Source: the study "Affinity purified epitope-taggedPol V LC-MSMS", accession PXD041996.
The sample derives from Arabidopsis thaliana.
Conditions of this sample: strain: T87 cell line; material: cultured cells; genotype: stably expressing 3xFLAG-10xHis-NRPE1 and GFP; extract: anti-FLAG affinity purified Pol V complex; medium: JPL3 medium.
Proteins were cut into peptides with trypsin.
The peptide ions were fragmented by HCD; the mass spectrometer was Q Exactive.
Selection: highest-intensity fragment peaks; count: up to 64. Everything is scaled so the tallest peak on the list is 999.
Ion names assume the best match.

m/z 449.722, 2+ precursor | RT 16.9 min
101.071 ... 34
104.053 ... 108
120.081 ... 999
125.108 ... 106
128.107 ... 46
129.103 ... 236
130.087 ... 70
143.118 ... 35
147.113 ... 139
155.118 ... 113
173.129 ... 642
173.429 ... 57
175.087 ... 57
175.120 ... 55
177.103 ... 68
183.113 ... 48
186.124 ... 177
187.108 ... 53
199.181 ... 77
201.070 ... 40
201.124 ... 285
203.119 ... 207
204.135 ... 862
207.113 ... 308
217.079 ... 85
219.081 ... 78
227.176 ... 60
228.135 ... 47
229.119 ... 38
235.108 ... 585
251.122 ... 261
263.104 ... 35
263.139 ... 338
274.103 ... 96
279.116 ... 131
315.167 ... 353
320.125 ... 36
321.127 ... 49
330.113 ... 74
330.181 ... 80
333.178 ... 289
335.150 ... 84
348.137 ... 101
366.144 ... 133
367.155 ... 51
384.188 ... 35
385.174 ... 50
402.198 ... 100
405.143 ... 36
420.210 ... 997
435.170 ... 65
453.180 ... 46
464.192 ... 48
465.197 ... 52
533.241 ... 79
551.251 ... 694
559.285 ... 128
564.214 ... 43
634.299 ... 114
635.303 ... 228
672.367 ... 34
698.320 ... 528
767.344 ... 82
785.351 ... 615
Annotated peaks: 120.081 -> imm. F, 420.210 -> y4, 204.135 -> y2, 551.251 -> y5, 173.129 -> a2, 785.351 -> y7, 235.108 -> int. SF, 698.320 -> y6, 315.167 -> y3-H2O, 207.113 -> int. SF-CO, 333.178 -> y3, 201.124 -> b2, 251.122 -> int. FM-CO, 129.103 -> y1-H2O, 186.124 -> y2-H2O, 147.113 -> y1, 279.116 -> int. FM, 104.053 -> imm. M, 402.198 -> y4-H2O, 274.103 -> int. SEG, 767.344 -> y7-H2O, 330.181 -> b3-H2O, 533.241 -> y5-H2O, 219.081 -> int. MS, 130.087 -> y1-NH3, 187.108 -> y2-NH3, 183.113 -> b2-H2O, 453.180 -> int. SFMS, 201.070 -> int. MS-H2O, 405.143 -> int. MSEG
Best hit: LSFMSEGK
Reliability: almost certain
Competing matches: -
Mods: none
Elemental formula: C39H63N9O13S
Explained intensity: 76%
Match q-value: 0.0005
Precursor neutral mass: 897.429 Da